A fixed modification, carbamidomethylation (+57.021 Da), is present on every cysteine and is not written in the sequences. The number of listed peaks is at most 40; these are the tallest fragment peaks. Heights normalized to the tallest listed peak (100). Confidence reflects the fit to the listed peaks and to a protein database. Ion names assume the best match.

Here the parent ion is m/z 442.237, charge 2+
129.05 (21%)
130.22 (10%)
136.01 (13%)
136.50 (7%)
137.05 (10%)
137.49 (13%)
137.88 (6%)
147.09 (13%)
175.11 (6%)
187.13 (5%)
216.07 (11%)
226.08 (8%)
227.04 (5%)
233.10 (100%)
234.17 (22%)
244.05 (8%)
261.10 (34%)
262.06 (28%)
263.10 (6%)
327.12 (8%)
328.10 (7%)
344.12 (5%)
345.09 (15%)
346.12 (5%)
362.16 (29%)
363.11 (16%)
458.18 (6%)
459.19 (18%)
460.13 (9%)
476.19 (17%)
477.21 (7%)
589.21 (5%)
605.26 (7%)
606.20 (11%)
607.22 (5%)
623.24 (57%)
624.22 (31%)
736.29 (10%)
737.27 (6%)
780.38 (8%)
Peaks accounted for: 147.09 (y1 +K), 362.16 (y3 +TN), 476.19 (y4 +N), 623.24 (y5 +F), 736.29 (y6 +I), 737.27 (b6), 129.05 (y1-18), 344.12 (y3-18), 345.09 (y3-17), 458.18 (y4-18), 459.19 (y4-17), 233.10 (a2), 244.05 (y2-17 or b2-17), 261.10 (y2 or b2), 606.20 (b5-17 or y5-17), 477.21 (y4 iso1), 624.22 (y5 iso1)
Peptide: FIFNTNK
Confidence in the match: 99%
Modified residues: none
Molecular formula: C42H62N10O11
Bonds covered: 5 of 6
Taxon: Trichodesmium erythraeum
Precursor neutral mass: 882.459 Da
Order not fixed by the main ion series: T5-N6

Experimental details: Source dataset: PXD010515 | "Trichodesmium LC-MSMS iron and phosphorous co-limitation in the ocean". organism=Trichodesmium erythraeum IMS101. The sample was digested using trypsin. The instrument used was Orbitrap Fusion. The fragment scans are low resolution (about ±0.5 m/z).